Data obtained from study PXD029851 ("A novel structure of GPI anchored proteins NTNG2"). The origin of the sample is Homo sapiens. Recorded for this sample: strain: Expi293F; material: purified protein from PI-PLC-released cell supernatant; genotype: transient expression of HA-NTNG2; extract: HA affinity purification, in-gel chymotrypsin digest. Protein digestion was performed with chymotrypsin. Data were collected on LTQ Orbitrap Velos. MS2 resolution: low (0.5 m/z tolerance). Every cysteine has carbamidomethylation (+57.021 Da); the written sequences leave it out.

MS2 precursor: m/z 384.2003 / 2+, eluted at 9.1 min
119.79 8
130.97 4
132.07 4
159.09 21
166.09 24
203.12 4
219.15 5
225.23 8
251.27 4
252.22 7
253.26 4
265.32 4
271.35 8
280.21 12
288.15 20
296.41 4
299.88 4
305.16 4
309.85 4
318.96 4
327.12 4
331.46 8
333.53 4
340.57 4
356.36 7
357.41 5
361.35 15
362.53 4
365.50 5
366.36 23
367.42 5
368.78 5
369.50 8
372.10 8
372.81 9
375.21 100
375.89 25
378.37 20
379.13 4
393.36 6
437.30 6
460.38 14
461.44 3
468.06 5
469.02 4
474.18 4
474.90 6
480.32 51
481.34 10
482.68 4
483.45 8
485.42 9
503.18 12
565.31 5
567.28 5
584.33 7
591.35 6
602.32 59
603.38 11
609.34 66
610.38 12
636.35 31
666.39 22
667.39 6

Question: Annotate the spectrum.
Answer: 609.34 [y5] | 602.32 [b6] | 480.32 [y4] | 166.09 [y1] | 666.39 [y6] | 159.09 [b2] | 288.15 [b3] | 503.18 [b5] | 610.38 [y5 iso1] | 603.38 [b6 iso1] | 481.34 [y4 iso1] | 584.33 [b6-H2O] | 393.36 [y3] | 667.39 [y6 iso1] | 591.35 [y5-H2O] | 265.32 [y2]

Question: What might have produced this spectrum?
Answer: {"TGESKVF": 0.99}

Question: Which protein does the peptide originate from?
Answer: 14-3-3 protein epsilon (YWHAE, P62258), residues 114 to 120.

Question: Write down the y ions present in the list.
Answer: y1, y2, y3, y4, y5 and y6.

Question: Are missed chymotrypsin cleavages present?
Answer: None were missed.